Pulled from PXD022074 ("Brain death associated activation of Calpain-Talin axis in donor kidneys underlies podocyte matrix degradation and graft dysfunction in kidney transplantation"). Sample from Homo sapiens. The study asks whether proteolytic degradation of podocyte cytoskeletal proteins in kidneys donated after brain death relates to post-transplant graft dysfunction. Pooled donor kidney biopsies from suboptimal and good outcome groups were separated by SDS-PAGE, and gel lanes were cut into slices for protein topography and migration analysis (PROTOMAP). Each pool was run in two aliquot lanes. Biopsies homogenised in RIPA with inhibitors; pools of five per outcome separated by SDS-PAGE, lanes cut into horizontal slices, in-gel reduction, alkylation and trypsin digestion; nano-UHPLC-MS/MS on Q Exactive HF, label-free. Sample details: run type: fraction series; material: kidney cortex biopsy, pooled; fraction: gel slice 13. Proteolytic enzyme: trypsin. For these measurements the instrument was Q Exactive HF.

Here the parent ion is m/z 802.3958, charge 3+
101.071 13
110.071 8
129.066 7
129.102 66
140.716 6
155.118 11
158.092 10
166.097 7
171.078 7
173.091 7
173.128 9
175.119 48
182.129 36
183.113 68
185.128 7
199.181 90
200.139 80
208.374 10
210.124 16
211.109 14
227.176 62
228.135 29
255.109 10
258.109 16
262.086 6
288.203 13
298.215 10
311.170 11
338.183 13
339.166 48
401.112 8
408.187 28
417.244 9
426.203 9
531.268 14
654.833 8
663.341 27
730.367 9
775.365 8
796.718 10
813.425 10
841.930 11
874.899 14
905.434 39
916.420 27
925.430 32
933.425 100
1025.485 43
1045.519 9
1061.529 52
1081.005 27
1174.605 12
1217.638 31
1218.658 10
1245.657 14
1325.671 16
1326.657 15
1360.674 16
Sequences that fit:
1. QVQSLTC(cam)EVDALKGTNES(fo)LER, moderate, 80%
Measured neutral mass: 2404.166 Da
Marked peaks:
101.071 13 a1
110.071 8 n/a
129.066 7 n/a
129.102 66 n/a
140.716 6 n/a
155.118 11 n/a
158.092 10 y1-NH3
166.097 7 n/a
171.078 7 n/a
173.091 7 n/a
173.128 9 n/a
175.119 48 y1
182.129 36 n/a
183.113 68 n/a
185.128 7 AL internal
199.181 90 n/a
200.139 80 a2
208.374 10 n/a
210.124 16 b2-H2O
211.109 14 b2-NH3
227.176 62 n/a
228.135 29 b2
255.109 10 n/a
258.109 16 n/a
262.086 6 TC(cam) internal
288.203 13 n/a
298.215 10 n/a
311.170 11 n/a
338.183 13 b3-H2O
339.166 48 b3-NH3
401.112 8 n/a
408.187 28 n/a
417.244 9 y3
426.203 9 b4-NH3
531.268 14 y9²⁺
654.833 8 n/a
663.341 27 n/a
730.367 9 y13²⁺
775.365 8 y6
796.718 10 parent-NH3³⁺
813.425 10 n/a
841.930 11 n/a
874.899 14 y15²⁺
905.434 39 n/a
916.420 27 y16-H2O²⁺
925.430 32 y16²⁺
933.425 100 y8
1025.485 43 y18²⁺
1045.519 9 n/a
1061.529 52 y9
1081.005 27 y19-NH3²⁺
1174.605 12 y10
1217.638 31 n/a
1218.658 10 n/a
1245.657 14 y11
1325.671 16 n/a
1326.657 15 b12-H2O
1360.674 16 y12